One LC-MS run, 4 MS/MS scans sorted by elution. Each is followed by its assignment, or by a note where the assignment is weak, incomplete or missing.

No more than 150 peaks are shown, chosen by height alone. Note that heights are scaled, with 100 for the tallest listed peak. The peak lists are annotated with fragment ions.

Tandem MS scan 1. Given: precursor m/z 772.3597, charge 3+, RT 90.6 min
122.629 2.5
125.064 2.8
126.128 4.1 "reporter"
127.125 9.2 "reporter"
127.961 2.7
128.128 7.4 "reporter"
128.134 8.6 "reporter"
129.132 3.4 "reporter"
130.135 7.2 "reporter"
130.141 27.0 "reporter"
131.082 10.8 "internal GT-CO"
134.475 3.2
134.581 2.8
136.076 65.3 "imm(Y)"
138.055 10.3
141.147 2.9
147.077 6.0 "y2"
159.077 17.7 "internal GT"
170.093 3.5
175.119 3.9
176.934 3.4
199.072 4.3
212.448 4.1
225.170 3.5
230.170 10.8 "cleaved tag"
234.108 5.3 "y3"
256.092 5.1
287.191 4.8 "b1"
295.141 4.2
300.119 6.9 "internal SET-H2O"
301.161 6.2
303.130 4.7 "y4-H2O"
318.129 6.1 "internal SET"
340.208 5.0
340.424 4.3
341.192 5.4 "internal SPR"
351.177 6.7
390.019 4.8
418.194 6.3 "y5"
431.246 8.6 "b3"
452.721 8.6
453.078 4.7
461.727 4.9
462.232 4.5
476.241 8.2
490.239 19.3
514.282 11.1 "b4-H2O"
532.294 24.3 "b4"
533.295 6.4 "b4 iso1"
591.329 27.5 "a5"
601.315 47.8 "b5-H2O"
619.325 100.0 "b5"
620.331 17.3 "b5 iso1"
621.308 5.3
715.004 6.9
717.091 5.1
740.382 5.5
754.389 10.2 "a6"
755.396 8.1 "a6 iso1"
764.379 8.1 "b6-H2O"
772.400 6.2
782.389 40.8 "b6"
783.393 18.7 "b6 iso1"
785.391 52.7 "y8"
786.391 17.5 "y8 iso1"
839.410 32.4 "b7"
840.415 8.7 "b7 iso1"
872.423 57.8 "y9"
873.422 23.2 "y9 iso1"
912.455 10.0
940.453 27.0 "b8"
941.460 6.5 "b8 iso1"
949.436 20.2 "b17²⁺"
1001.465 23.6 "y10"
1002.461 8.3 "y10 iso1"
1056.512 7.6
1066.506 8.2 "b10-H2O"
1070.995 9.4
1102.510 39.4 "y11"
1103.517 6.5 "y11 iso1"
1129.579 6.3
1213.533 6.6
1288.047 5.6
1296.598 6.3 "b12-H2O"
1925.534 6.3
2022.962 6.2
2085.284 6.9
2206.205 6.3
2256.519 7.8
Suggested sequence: [+229.1629]-GGSTSYGTGSETESPRNPSSAG, probability 0.99

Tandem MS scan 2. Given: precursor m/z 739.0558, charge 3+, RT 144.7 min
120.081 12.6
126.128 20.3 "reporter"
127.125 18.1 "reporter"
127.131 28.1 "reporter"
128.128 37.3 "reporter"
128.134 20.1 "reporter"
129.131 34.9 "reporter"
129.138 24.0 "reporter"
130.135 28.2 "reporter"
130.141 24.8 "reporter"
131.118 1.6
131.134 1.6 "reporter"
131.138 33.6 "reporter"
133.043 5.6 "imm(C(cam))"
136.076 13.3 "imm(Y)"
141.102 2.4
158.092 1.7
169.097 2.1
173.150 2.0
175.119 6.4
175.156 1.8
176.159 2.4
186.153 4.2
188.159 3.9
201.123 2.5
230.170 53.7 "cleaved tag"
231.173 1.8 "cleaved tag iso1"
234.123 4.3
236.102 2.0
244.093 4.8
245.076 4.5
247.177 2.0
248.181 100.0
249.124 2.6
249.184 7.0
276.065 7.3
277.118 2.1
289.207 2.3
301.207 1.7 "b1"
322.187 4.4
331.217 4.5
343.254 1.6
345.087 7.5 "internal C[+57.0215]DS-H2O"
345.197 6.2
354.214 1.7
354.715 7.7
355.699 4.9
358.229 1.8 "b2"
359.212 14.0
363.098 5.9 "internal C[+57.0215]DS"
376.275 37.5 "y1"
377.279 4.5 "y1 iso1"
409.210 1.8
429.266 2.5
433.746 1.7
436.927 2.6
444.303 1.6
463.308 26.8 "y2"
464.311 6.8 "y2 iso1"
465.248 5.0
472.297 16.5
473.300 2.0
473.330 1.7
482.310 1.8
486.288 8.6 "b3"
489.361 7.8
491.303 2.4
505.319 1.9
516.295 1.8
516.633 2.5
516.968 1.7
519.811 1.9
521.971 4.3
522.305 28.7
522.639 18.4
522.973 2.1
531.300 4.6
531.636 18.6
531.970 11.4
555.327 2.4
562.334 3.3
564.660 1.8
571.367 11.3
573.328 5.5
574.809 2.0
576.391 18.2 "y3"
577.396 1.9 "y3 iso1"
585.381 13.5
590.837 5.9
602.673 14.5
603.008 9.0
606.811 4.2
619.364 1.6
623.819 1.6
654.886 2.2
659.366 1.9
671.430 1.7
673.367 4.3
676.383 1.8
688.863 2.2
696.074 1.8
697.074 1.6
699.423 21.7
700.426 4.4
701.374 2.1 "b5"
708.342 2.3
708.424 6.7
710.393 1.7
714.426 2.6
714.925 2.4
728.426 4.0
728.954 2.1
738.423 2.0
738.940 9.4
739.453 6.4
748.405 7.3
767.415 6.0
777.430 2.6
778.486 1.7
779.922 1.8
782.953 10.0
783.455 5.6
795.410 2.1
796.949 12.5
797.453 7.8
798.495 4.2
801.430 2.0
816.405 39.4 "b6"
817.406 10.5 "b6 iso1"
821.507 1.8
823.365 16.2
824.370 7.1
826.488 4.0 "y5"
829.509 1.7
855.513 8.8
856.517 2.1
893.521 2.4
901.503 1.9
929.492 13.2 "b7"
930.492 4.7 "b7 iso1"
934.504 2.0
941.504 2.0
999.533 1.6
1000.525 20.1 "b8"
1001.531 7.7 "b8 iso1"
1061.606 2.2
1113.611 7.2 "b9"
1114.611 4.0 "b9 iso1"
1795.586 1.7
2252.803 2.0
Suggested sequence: [+229.1629]-AGQSQDLALC[+57.0215]DSYISK[+229.1629] isolated at M+1, probability 0.99

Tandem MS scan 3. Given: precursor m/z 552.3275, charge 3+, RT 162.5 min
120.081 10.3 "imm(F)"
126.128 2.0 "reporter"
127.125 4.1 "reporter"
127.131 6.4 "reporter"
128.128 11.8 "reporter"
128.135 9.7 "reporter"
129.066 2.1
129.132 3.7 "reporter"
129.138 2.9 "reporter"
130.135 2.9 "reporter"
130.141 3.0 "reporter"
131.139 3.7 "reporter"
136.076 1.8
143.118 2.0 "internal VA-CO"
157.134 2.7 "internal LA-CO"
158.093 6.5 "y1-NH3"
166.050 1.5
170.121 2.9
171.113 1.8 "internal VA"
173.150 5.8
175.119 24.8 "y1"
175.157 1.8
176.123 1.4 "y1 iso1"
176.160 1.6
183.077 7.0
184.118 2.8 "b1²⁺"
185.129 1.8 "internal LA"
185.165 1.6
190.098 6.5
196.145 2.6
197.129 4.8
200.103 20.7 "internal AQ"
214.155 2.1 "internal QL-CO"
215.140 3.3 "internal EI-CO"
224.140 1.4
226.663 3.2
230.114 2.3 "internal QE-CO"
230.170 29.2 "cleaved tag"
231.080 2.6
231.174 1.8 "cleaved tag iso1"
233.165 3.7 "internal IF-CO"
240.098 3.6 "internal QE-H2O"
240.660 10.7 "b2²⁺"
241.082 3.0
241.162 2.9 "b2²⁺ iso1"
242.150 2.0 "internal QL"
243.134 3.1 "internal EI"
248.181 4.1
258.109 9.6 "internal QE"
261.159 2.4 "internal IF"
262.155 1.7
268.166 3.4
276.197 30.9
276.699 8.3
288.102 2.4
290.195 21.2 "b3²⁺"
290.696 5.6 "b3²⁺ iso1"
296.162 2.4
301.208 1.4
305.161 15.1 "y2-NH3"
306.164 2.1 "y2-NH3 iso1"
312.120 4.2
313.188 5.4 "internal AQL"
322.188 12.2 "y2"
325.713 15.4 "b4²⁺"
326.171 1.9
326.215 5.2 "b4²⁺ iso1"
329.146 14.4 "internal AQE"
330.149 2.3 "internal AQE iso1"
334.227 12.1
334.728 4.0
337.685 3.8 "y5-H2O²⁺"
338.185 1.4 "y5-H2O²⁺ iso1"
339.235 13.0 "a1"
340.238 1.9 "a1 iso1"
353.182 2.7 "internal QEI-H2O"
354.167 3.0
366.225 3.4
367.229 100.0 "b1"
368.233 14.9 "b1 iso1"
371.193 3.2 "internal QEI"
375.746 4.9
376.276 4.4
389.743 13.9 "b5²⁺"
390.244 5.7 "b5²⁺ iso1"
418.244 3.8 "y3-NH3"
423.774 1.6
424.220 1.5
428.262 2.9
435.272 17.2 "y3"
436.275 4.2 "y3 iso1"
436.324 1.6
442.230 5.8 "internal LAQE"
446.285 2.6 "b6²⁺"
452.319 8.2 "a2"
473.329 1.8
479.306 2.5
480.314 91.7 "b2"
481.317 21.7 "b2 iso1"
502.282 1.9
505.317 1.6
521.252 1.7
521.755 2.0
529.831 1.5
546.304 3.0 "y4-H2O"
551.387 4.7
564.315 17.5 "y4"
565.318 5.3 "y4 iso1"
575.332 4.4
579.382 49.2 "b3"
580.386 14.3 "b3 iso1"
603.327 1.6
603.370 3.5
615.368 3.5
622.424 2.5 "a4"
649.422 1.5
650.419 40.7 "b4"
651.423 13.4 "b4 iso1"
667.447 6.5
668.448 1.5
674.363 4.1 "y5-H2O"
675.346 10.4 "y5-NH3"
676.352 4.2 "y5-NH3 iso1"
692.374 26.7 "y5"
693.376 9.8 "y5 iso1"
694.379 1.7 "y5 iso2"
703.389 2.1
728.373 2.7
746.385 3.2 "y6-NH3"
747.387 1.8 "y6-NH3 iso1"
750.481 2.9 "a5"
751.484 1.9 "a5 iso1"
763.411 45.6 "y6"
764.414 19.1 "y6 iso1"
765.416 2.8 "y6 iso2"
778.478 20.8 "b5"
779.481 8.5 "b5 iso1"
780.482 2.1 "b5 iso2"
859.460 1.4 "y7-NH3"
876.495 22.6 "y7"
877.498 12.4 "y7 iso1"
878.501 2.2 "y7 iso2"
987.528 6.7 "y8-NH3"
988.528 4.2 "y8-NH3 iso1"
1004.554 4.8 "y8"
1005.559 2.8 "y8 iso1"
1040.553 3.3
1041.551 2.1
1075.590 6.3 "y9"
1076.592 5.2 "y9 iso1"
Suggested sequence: [+229.1629]-HLVAQLAQEIFR isolated at M+1, probability 0.99

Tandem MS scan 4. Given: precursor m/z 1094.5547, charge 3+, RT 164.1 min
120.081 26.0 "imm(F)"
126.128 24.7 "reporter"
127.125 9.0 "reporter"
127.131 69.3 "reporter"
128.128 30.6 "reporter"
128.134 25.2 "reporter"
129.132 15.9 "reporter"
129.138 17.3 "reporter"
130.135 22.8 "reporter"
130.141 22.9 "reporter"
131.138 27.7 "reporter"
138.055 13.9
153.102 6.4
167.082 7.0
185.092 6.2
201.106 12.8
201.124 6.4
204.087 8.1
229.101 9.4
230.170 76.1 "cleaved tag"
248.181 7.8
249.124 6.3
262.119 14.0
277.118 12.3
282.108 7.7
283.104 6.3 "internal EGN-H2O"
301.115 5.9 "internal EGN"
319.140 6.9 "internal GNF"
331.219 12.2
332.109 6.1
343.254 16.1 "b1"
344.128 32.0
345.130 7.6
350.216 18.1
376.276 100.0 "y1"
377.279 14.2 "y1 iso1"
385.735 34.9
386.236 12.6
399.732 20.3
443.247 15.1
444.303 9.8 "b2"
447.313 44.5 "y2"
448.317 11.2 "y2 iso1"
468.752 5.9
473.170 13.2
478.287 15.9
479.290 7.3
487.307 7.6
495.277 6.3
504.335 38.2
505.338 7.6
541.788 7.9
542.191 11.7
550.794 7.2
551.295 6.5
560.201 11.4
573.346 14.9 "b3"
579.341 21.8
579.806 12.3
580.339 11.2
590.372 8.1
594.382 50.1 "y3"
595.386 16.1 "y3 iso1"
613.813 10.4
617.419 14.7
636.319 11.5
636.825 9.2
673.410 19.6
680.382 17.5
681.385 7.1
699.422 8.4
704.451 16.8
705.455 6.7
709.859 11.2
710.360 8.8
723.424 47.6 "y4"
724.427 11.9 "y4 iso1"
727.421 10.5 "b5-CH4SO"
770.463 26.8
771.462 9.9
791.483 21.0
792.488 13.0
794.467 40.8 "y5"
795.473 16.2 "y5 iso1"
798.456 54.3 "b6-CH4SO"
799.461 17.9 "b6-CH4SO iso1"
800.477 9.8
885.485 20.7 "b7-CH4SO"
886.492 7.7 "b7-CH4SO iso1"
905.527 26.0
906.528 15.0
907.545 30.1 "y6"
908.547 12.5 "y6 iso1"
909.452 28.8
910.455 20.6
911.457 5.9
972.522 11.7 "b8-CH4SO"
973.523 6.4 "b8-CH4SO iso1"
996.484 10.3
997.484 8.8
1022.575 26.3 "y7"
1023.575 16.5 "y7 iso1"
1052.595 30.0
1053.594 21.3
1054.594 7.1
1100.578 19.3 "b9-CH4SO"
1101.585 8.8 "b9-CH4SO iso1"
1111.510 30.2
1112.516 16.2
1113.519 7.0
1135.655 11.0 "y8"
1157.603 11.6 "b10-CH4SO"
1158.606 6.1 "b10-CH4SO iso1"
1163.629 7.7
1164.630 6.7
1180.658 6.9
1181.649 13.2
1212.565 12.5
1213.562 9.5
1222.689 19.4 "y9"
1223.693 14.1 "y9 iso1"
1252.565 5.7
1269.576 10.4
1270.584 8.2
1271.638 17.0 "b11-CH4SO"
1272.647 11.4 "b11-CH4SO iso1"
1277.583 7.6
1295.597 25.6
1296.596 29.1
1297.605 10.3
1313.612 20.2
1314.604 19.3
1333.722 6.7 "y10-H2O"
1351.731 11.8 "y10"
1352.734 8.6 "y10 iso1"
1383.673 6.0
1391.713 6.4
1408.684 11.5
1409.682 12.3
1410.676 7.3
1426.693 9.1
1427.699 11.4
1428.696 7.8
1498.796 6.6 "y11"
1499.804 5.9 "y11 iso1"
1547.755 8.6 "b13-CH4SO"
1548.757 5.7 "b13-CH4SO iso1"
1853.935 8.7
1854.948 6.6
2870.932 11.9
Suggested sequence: [+229.1629]-LTEM[+15.9949]AASSQGNFEGNFESLDLAEFAK[+229.1629] isolated at M+1, probability 0.75 / [+229.1629]-LTEM[+15.9949]AASSQGN[+0.9840]FEGNFESLDLAEFAK[+229.1629], probability 0.05 / [+229.1629]-LTEM[+15.9949]AASSQGNFEGN[+0.9840]FESLDLAEFAK[+229.1629], probability 0.05

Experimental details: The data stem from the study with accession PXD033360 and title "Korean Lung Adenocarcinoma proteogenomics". The sample originates from Homo sapiens. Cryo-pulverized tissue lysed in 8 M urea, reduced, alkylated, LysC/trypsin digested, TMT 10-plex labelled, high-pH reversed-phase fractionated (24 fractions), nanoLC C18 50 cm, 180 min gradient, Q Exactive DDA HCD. The sample: material: lung tissue; clinical group: never-smoker lung adenocarcinoma without EGFR or ALK alteration; extract: tryptic peptides, high-pH reversed-phase fraction, global proteome; fraction: 10. Digestion: trypsin. The instrument was Q Exactive, and the fragmentation method was HCD.